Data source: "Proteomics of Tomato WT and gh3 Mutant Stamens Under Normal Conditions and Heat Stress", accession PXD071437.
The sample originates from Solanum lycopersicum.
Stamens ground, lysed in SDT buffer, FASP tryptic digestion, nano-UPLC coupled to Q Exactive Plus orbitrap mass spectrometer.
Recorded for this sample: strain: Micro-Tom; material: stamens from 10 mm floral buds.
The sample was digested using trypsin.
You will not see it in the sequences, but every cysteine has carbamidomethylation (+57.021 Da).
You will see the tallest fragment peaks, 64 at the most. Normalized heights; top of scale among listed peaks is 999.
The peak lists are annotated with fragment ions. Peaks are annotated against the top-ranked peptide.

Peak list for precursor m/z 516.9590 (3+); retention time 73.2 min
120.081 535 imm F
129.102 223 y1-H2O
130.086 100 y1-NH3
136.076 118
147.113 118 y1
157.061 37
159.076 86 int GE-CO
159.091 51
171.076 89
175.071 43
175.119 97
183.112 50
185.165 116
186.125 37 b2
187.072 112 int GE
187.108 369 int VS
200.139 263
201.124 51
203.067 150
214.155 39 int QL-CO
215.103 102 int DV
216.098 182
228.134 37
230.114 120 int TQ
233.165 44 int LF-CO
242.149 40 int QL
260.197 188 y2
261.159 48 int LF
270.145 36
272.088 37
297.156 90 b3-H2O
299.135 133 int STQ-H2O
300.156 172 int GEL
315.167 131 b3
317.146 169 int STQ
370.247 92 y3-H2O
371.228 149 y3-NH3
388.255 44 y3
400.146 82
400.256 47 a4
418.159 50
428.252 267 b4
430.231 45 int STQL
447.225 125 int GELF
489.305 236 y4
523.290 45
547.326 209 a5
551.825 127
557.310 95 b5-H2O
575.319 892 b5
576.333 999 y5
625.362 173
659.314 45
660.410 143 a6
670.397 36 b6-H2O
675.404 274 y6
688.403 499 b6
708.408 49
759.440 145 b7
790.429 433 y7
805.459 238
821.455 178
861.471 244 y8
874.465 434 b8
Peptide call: KGELFLADVSTQLK
How sure: 99%
Alternatives: none close
PTMs: none; Formula: C70H117N17O22; Mass error: -0.5 ppm; Matched intensity: 78%; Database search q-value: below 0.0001; Protein match: Voltage-dependent anion-selective channel protein (LOC101250327, A0A3Q7EA80); Position in protein: 48-61; Protein's organism: Solanum lycopersicum; Stretches of unproven order: K1-G2